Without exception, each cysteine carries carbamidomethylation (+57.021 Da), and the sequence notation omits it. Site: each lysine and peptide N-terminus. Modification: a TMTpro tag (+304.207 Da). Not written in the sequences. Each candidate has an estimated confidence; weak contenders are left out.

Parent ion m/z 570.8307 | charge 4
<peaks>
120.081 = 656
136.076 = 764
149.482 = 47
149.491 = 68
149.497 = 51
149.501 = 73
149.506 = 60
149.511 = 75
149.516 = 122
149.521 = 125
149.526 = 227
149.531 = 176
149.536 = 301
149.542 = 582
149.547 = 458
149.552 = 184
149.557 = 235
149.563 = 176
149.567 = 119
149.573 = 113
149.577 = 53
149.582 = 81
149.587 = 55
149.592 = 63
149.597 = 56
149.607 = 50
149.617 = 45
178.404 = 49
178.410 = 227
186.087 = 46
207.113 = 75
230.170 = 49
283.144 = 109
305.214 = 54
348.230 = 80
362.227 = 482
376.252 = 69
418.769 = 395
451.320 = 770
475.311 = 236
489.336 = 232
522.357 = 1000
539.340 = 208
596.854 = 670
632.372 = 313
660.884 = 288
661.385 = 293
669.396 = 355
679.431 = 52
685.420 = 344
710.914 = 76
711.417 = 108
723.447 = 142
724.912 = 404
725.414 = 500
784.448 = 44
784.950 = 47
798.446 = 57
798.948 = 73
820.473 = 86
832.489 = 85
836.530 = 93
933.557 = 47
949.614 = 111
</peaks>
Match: ALPHLIQDAGQFYAK [0.99]
Chemical formula: C94[13C]14H168N22[15N]4O27 | Calculated monoisotopic mass: 2279.2923 Da | Precursor error: +0.6 ppm | Explained intensity: 62% | Taxon: Homo sapiens | Observed mass: 2279.294 Da | Residues the ladder does not order: P3-H4
Peak annotations:
m/z 451.32: y1+
m/z 522.36: y2+
m/z 685.42: y3+
m/z 832.49: y4+
m/z 376.25: b1+
m/z 489.34: b2+
m/z 723.45: b4+
m/z 362.23: b4++
m/z 836.53: b5+
m/z 418.77: b5++
m/z 949.61: b6+
m/z 475.31: b6++
m/z 539.34: b7++
m/z 596.85: b8++
m/z 632.37: b9++
m/z 660.88: b10++
m/z 724.91: b11++
m/z 798.45: b12++
m/z 186.09: int. GQ
m/z 120.08: immonium F
m/z 136.08: immonium Y
m/z 305.21: tag ion
m/z 661.39: b10++ isotope
m/z 725.41: b11++ isotope
m/z 798.95: b12++ isotope

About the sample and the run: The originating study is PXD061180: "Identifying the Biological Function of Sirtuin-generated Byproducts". This sample is of Homo sapiens origin. Sample details: strain: HCT116; material: cell lysate; extract: soluble fraction after 48-58 °C heat gradient; multiplexed treatments: water control, O-acetyl-ADP-ribose, ADP-ribose, nicotinamide, NAD, AMP (1 mM each). Digest: trypsin. Fragmentation was carried out by HCD, with Orbitrap Fusion Lumos as the instrument.